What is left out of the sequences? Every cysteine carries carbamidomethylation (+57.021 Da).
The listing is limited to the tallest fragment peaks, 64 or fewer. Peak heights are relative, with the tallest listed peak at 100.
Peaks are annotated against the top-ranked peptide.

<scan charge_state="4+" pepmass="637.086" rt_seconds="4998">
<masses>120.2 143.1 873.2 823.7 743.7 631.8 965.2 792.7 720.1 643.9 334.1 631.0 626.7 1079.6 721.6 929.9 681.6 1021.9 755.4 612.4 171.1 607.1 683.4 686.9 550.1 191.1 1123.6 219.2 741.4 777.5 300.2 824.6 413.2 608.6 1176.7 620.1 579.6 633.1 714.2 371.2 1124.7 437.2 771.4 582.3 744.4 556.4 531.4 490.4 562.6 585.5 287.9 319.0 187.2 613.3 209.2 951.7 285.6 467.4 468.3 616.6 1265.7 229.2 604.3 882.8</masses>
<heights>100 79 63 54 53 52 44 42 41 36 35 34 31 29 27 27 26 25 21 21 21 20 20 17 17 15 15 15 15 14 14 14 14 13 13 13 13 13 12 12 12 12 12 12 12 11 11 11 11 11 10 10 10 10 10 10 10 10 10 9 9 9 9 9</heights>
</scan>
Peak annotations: immonium F 120.2 | a2+ 143.1 | b2+ 171.1 | y3++ 219.2 | b3-H2O+ 300.2 | b4-H2O+ 371.2 | y3+ 437.2 | y4+ 550.1 | y16+++ 620.1 | y11++ 626.7 | y17+++ 643.9 | y18+++ 681.6 | y6+ 721.6 | y20+++ 743.7 | y13++ 755.4 | y21+++ 792.7 | y14++ 823.7 | y15++ 873.2 | y16++ 929.9 | y8+ 951.7 | y17++ 965.2 | y18++ 1021.9 | y10+ 1123.6 | y10+ isotope 1124.7
ID: GLFADLAIVHAWKGDTEGNLVYR
Chance of being right: 99%
Modified residues: none
Formula: C117H177N31O33
Intensity explained: 55%
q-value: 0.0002
Neutral mass: 2544.315 Da
Order not fixed by the main ion series: G1-L2, A4-D5, A11-W12, G14-D15, T16-E17, G18-N19, V21-R23

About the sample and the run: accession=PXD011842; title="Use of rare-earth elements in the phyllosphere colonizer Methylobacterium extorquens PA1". The origin of the sample is Methylorubrum extorquens PA1. Conditions of this sample: strain: PA1; material: bacterial cells; setting: in planta (Arabidopsis thaliana phyllosphere). Protease: trypsin. MS2 spectra: HCD, acquired on Orbitrap Fusion. Fragments were measured at unit resolution, so match them within 0.5 m/z.